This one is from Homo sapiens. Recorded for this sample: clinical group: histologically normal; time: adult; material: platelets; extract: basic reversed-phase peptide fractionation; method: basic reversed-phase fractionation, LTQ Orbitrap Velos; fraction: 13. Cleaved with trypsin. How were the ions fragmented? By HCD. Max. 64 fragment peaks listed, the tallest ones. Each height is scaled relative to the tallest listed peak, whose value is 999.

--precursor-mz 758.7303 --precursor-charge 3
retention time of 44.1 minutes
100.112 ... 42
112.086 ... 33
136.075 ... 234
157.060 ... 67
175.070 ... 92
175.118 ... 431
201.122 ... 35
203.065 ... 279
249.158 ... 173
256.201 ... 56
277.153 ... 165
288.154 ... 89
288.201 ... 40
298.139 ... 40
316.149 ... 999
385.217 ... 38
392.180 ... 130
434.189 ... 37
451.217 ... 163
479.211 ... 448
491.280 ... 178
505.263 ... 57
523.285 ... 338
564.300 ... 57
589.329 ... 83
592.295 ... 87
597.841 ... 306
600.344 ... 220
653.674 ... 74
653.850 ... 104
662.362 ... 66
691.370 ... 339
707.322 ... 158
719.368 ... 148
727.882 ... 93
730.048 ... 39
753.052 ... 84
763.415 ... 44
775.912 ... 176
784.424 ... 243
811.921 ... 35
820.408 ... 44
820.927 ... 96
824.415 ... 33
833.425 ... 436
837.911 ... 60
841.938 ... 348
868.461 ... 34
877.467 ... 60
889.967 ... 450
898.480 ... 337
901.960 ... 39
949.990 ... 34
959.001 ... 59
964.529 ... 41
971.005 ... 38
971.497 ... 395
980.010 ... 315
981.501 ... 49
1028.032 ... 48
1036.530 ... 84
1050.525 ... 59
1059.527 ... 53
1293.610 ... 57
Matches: {"SDIYLDLMEGRPQRPTNLR": "confident"}
Mass error: +4.6 ppm
Explained intensity: 87%
Bonds covered: 12 of 18
Order not fixed by the main ion series: S1-D2, G10-R11, P12-R14, P15-N17
Assigned peaks:
y1 +R: 175.12
y2 +L: 288.20
y5 +PTN: 600.34
y8^2 +PQR: 491.28
y10^2 +GR: 597.84
y11^2 +E: 662.36
y12^2 +M: 727.88
y13^2 +L: 784.42
y14^2 +D: 841.94
y15^2 +L: 898.48
y16^2 +Y: 980.01
y16^3: 653.67
y17^3 +I: 691.37
b2 +SD: 203.07
b3 +I: 316.15
b4 +Y: 479.21
b5 +L: 592.30
b6 +D: 707.32
b7 +L: 820.41
b11: 1293.61
b14^2 +PQR: 837.91
b18^2: 1050.53
y3-17: 385.22
y8-17: 964.53
y10-17^2: 589.33
y11-17^2: 653.85
y12-17^2: 719.37
y13-17^2: 775.91
y14-17^2: 833.43
y15-17^2: 889.97
y16-18^2: 971.01
y16-17^2: 971.50
y17-17^2: 1028.03
b3-18: 298.14
a2: 175.07
a3: 288.15
a4: 451.22
a5: 564.30
parent-17^3: 753.05
internal IY-28: 249.16
internal IY: 277.15
internal DIY: 392.18
internal DIYL: 505.26
R-17 immonium: 112.09
Y immonium: 136.08